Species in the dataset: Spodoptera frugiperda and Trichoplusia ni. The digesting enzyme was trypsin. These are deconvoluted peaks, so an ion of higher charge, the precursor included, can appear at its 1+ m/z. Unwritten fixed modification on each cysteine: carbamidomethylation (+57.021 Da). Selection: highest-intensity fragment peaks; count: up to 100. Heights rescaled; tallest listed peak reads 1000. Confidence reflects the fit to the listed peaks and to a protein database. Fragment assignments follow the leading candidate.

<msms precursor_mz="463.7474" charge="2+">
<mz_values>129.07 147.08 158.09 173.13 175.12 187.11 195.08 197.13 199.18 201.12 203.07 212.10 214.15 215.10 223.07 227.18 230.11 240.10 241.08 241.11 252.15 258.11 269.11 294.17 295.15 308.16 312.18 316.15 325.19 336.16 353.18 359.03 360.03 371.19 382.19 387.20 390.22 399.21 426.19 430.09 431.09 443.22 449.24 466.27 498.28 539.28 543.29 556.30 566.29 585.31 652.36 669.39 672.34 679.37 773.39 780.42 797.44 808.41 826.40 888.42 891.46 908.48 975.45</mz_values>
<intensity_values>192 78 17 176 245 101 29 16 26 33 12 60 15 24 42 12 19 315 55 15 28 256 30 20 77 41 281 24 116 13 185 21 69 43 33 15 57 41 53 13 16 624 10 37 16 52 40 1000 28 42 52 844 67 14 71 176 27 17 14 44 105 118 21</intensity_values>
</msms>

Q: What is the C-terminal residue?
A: Residue: arginine (R).

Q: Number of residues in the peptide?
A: The peptide is 7 residues long.

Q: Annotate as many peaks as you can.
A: 175.12: y1 +R, 312.18: y2 +H, 443.22: y3 +M, 556.30: y4 +L, 669.39: y5 +I, 797.44: y6 +Q, 258.11: b2 +EQ, 371.19: b3 +I, 158.09: y1-17, 294.17: y2-18, 295.15: y2-17, 426.19: y3-17, 539.28: y4-17, 652.36: y5-17, 780.42: y6-17, 240.10: b2-18, 241.08: b2-17, 353.18: b3-18, 466.27: b4-18, 230.11: a2, 199.18: int IL-28, 227.18: int IL, 269.11: int MH

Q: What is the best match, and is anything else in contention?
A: EQILMHR
Confidence in the match: 99%
Alternatives: none found

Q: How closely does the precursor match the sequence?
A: The deviation from the calculated m/z of 463.7475 is -0.1 ppm.

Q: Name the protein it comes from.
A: Cytosolic non-specific dipeptidase (LOC118262426, A0A9R0CUJ2, Spodoptera frugiperda), residues 354 to 360; it is shared, with other genes numbering 1.